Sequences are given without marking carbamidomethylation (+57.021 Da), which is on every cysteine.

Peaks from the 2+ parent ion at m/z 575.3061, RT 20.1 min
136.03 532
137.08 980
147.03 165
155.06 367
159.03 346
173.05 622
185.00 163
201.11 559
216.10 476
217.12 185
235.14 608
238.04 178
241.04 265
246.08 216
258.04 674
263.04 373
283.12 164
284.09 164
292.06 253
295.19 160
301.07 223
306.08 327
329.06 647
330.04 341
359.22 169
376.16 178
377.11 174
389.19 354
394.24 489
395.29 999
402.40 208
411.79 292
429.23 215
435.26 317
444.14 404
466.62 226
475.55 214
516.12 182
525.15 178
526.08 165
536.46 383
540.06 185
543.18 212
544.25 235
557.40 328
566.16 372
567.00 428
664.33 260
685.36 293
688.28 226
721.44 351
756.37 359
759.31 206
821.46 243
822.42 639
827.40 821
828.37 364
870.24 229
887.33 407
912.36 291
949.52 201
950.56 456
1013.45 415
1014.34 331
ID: K(+8.01)WAAAAVCEK(+8.01)
ID confidence: very strong, 99%
PTMs: a heavy SILAC label on K1 and a heavy SILAC label on K10
Elemental formula: C38[13C]12H80N10[15N]4O14S
Share of listed intensity explained: 29%
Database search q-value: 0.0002
Observed mass: 1148.598 Da
Residues whose order the peaks leave open: none
Fragment assignments:
136.03 532 ?
137.08 980 y_1-H2O
147.03 165 ?
155.06 367 y_1
159.03 346 imm W
173.05 622 ?
185.00 163 ?
201.11 559 ?
216.10 476 ?
217.12 185 ?
235.14 608 ?
238.04 178 ?
241.04 265 ?
246.08 216 ?
258.04 674 ?
263.04 373 ?
283.12 164 ?
284.09 164 y_2
292.06 253 ?
295.19 160 a_2
301.07 223 ?
306.08 327 ?
329.06 647 ?
330.04 341 ?
359.22 169 ?
376.16 178 b_3-H2O
377.11 174 ?
389.19 354 ?
394.24 489 b_3
395.29 999 ?
402.40 208 ?
411.79 292 ?
429.23 215 ?
435.26 317 ?
444.14 404 y_3
466.62 226 ?
475.55 214 ?
516.12 182 ?
525.15 178 y_4-H2O
526.08 165 ?
536.46 383 ?
540.06 185 ?
543.18 212 y_4
544.25 235 ?
557.40 328 ?
566.16 372 precursor-H2O 2+
567.00 428 ?
664.33 260 ?
685.36 293 y_6
688.28 226 ?
721.44 351 ?
756.37 359 y_7
759.31 206 ?
821.46 243 ?
822.42 639 ?
827.40 821 y_8
828.37 364 y_8 isotope
870.24 229 ?
887.33 407 ?
912.36 291 ?
949.52 201 ?
950.56 456 ?
1013.45 415 y_9
1014.34 331 y_9 isotope

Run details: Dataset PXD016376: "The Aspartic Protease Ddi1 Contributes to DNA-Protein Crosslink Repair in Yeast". The sample was taken from Saccharomyces cerevisiae. Sample details: material: chromatin fraction. Digestion of the proteins employed trypsin. Instrument used: Orbitrap Fusion. Fragmentation used: HCD. Fragment m/z values are accurate only to about 0.5.